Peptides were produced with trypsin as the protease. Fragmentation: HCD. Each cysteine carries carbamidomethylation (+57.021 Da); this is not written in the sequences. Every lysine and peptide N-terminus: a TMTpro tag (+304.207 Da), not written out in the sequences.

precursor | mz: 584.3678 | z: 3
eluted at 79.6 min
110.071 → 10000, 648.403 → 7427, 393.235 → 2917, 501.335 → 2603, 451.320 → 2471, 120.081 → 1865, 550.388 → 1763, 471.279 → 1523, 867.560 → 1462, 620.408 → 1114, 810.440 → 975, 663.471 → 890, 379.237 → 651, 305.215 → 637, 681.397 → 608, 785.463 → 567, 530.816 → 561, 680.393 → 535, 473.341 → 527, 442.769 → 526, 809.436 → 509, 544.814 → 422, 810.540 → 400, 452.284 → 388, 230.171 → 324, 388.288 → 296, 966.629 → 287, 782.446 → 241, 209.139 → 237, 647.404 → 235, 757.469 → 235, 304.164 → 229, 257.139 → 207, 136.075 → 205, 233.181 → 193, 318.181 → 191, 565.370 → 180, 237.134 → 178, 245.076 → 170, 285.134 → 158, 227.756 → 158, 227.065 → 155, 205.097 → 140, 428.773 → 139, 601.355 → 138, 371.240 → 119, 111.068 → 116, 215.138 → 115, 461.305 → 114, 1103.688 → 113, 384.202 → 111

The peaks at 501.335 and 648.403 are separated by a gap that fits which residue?
The gap comes to 147.068. The residue that fits is phenylalanine (F), residue mass 147.068.

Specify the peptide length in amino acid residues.
A total of 10 residues.

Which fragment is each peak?
y1 +K	451.320
y2 +V	550.388
y3 +L	663.471
y4 +F	810.540
y5 +G	867.560
y6 +V	966.629
y7 +H	1103.688
b2 +PV	501.335
b3 +F	648.403
b4 +H	785.463
b4 2+	393.235
b5 2+ +V	442.769
b6 2+ +G	471.279
b7 2+ +F	544.814
b8 2+ +L	601.355
a2	473.341
a3	620.408
a4	757.469
GF internal	205.097
HV-CO internal	209.139
HV internal	237.134
FH-CO internal	257.139
FH internal	285.134
VGF internal	304.164
GFL internal	318.181
VFH internal	384.202
immonium H	110.071
immonium F	120.081
whole tag	305.215

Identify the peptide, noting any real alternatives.
PVFHVGFLVK (confidence 0.99)